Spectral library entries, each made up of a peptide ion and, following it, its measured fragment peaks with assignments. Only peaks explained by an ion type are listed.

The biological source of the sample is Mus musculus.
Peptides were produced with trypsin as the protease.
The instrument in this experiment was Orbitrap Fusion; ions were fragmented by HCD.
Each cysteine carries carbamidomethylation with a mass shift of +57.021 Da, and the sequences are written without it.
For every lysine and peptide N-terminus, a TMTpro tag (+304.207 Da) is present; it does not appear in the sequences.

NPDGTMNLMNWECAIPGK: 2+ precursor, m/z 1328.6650
mass_to_charge=605.396 intensity=100.0 label=y3
mass_to_charge=419.258 intensity=30.3 label=b1
mass_to_charge=451.322 intensity=12.8 label=y1
mass_to_charge=631.339 intensity=12.0 label=b3
mass_to_charge=1034.495 intensity=8.2 label=b7
mass_to_charge=305.215 intensity=6.7 label=whole tag
mass_to_charge=1147.574 intensity=6.1 label=b8
mass_to_charge=391.264 intensity=6.0 label=a1
mass_to_charge=718.480 intensity=5.9 label=y4
mass_to_charge=1278.620 intensity=5.9 label=b9
mass_to_charge=789.411 intensity=4.9 label=b5
mass_to_charge=920.447 intensity=4.3 label=b6
mass_to_charge=508.345 intensity=4.0 label=y2
mass_to_charge=1392.663 intensity=3.1 label=b10
mass_to_charge=159.092 intensity=2.8 label=imm(W)
mass_to_charge=688.359 intensity=2.7 label=b4
Probability: 0.99